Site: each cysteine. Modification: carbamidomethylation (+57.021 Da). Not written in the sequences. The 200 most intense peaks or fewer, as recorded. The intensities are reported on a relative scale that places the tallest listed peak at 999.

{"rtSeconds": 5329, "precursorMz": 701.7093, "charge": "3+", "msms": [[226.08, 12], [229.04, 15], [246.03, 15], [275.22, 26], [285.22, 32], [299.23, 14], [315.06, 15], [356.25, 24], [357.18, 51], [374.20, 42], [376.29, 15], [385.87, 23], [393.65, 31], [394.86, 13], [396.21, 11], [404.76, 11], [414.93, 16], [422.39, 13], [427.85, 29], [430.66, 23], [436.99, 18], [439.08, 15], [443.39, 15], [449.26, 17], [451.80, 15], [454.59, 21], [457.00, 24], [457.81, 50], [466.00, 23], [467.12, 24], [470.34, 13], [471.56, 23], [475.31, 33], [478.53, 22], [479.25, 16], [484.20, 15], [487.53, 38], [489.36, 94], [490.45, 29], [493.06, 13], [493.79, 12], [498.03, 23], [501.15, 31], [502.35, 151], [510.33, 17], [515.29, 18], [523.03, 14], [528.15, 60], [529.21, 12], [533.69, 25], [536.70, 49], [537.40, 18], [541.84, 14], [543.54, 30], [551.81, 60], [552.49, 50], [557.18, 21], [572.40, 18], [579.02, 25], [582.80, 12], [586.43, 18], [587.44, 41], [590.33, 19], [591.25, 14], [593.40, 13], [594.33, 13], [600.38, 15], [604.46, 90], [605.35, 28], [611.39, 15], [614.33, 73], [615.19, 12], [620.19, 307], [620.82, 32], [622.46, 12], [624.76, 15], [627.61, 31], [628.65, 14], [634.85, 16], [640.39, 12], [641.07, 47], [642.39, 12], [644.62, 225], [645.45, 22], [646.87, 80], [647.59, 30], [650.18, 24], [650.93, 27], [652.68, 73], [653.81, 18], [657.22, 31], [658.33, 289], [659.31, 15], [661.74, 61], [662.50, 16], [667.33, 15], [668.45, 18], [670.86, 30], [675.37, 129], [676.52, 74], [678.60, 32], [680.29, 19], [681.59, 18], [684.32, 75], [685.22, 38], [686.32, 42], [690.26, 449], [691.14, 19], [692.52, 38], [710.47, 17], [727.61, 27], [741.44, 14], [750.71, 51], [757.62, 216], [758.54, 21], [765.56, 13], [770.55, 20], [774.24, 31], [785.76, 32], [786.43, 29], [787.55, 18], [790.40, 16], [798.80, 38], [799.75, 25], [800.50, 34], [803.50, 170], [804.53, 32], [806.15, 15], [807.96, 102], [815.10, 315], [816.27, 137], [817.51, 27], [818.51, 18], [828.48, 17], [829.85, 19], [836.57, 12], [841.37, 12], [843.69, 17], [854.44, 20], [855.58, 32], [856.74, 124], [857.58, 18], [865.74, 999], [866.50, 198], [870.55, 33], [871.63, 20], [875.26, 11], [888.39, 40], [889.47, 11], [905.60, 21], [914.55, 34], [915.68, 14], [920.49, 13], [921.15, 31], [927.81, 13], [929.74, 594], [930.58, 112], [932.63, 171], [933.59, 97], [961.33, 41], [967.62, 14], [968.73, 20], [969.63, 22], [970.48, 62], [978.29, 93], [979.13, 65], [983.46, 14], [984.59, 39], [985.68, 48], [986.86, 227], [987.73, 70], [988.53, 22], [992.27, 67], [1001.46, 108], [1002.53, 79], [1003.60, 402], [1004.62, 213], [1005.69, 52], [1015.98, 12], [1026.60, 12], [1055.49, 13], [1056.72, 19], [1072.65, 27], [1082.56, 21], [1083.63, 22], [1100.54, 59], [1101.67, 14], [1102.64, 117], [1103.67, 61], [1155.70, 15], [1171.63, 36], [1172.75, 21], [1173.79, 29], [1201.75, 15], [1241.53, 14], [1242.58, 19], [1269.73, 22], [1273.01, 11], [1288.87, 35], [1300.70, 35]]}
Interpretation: MNKTDLINAVAEQADLTKK
Estimated confidence: very high, 99%
Formula: C89H155N25O31S
Calculated monoisotopic mass: 2102.1042 Da
Intensity explained: 53%
Backbone bonds with an ion: 15 of 18
Observed mass: 2102.106 Da
Order not fixed by the main ion series: L16-T17
Labelled peaks:
m/z 865.74: y16^2
m/z 929.74: y17^2
m/z 1003.60: y9
m/z 815.10: y15^2
m/z 620.19: y17^3
m/z 658.33: y18^3 or y6-NH3
m/z 986.86: y18^2
m/z 644.62: y12^2
m/z 757.62: y14^2
m/z 1004.62: y9 M+1
m/z 932.63: y8
m/z 803.50: y7
m/z 502.35: y9^2
m/z 675.37: y6
m/z 856.74: y16-H2O^2
m/z 1102.64: y10
m/z 1001.46: b9
m/z 807.96: b15^2
m/z 933.59: y8 M+1
m/z 489.36: y4
m/z 604.46: y5
m/z 1002.53: b9 M+1
m/z 676.52: y6 M+1
m/z 1103.67: y10 M+1
m/z 1100.54: b10
m/z 374.20: b3
m/z 1171.63: b11
m/z 1300.70: b12
m/z 475.31: b4
m/z 804.53: y7 M+1
m/z 490.45: y4 M+1
m/z 1173.79: y11
m/z 605.35: y5 M+1
m/z 275.22: y2
m/z 1172.75: b11 M+1
m/z 1101.67: b10 M+1

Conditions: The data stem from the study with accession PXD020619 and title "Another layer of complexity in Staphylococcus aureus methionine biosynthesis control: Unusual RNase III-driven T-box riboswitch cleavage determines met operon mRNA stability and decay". The biological material was derived from Staphylococcus aureus subsp. aureus str. Newman. Protein digestion was performed with trypsin. Fragmentation mode: CID. Fragment tolerance: 0.5 m/z.